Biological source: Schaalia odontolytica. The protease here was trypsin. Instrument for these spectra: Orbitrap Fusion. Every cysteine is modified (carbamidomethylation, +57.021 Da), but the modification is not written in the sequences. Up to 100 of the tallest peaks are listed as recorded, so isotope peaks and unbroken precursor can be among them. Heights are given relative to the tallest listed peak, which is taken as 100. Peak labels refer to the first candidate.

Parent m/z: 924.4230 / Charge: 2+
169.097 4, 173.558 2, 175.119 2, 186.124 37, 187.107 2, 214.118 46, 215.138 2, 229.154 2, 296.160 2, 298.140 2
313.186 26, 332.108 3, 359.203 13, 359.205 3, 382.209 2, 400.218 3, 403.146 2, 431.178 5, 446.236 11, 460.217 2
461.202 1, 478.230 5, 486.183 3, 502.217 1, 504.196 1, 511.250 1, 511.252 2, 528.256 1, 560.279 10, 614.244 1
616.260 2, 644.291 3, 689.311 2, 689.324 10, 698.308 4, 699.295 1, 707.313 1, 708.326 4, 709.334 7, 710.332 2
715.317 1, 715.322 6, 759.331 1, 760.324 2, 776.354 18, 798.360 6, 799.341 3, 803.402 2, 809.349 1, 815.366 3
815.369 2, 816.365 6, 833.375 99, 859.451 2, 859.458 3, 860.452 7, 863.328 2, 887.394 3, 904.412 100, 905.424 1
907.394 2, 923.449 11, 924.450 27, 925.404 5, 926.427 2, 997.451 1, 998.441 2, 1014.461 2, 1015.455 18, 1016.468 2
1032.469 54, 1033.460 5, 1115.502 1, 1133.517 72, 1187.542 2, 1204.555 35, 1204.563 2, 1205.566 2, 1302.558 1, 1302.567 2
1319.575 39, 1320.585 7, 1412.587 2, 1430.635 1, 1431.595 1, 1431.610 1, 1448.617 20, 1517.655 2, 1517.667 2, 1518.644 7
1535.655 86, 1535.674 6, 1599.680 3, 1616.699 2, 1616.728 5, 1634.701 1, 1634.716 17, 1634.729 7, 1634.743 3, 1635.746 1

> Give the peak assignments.
ion	m/z
int. VS-H2O	169.097
y1	175.119
a2	186.124
int. VS	187.107
b2	214.118
b3-NH3	296.160
b3	313.186
int. SED	332.108
y3	359.203
b4-H2O	382.209
b4	400.218
int. SEDA	403.146
int. VSED	431.178
y4	446.236
b5-H2O	511.252
y5	560.279
b6	644.291
y6	689.324
b7	715.322
y7-NH3	759.331
y7	776.354
b8-H2O	798.360
b8-NH3	799.341
y16-NH3 2+	809.349
y8-H2O	815.366
b8	816.365
y8	833.375
y9	904.412
b9-H2O	926.427
b10-H2O	997.451
b10-NH3	998.441
y10-H2O	1014.461
y10	1032.469
y11-H2O	1115.502
y11	1133.517
y12	1204.555
y12 13C	1205.566
y13-NH3	1302.558
y13	1319.575
y13 13C	1320.585
y14-NH3	1431.595
y14	1448.617
y15-H2O	1517.655
y15	1535.655
y16-H2O	1616.728
y16	1634.729
y16 13C	1635.746

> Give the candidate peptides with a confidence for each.
NVVSEDATQAGSENSPSR
Conf.: confident

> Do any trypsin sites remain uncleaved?
It has none.

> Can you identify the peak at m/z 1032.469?
m/z 1032.469 is assigned as y10, that is, the last 10 residues (QAGSENSPSR), charge 1+.

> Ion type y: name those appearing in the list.
y1, y3, y4, y5, y6, y7, y8, y9, y10, y11, y12, y13, y14, y15 and y16.

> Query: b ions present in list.
b2, b3, b4, b6, b7 and b8.